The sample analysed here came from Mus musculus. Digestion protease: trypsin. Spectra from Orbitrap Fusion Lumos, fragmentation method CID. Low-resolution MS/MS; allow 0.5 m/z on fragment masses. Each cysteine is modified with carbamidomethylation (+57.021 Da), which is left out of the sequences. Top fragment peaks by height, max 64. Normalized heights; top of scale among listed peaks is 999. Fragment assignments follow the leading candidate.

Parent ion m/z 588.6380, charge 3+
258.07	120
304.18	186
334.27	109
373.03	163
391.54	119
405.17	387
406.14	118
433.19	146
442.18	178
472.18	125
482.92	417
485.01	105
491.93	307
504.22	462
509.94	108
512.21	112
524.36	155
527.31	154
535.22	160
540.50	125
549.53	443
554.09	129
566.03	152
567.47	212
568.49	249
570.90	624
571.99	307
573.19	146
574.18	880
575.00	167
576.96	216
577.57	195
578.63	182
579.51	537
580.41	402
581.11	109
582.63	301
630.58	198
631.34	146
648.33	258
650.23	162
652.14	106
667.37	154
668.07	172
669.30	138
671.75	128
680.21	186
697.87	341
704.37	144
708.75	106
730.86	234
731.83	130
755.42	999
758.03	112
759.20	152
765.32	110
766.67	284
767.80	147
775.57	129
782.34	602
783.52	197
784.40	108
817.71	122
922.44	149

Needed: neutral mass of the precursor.
The m/z less the proton mass (1.00728), all multiplied by 3, is 1762.892 Da.

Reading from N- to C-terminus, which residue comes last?
R, that is, arginine.

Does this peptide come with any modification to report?
No modification to report.

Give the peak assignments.
  304.18 y2
  405.17 y3
  504.22 y4
  667.37 y5
  334.27 y5²⁺
  782.34 y6
  576.96 y10²⁺
  775.57 y13²⁺
  442.18 b8²⁺
  549.53 b10²⁺
  730.86 b13²⁺
  650.23 y5-NH3
  482.92 b9-H2O²⁺ or y8-H2O²⁺
  491.93 b9²⁺ or y8²⁺
  765.32 y6-NH3 or b7-NH3
  582.63 precursor-H2O³⁺
  406.14 y3 isotope
  783.52 y6 isotope

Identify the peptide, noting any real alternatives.
ITWPNGLTVDYVTER
Conf.: 99%

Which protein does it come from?
Prolow-density lipoprotein receptor-related protein 1 (Lrp1, Q91ZX7), residues 3189 to 3203.